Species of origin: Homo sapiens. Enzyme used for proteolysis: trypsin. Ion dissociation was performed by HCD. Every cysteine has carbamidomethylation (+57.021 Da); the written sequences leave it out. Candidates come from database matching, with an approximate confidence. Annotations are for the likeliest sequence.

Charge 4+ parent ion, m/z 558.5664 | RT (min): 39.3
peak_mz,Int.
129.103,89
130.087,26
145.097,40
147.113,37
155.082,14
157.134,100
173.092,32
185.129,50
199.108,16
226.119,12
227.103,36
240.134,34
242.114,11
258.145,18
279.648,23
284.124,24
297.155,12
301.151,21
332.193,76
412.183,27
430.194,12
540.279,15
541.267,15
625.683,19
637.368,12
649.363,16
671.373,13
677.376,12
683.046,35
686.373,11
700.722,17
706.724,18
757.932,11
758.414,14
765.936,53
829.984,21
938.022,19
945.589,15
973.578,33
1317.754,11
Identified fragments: 147.11 y1 | 332.19 y3 | 279.65 y5++ | 671.37 y6 | 637.37 y11++ | 765.94 y14++ | 829.98 y15++ | 938.02 y17++ | 625.68 y17+++ | 649.36 y18+++ | 683.05 y19+++ | 706.72 y20+++ | 185.13 b2 | 129.10 y1-H2O | 130.09 y1-NH3 | 258.15 y2-NH3 | 540.28 y5-H2O | 541.27 y5-NH3 | 157.13 a2 | 145.10 internal AT-CO | 155.08 internal AT-H2O | 173.09 internal AT | 199.11 internal PE-CO | 227.10 internal PE | 284.12 internal PEG | 412.18 internal PEGQ
Top hit: LATASEKGTVIRVFSIPEGQK
Estimated probability: 99%
Modified residues: none
Formula: C99H167N27O31
Calculated monoisotopic mass: 2230.2321 Da
Precursor error: +2.0 ppm
Matched intensity: 79%
Cleavages seen: 11 of 20
Species: Homo sapiens
Order not shown by the fragments: S5-E6, G8-V10, I11-S15, P17-E18, G19-Q20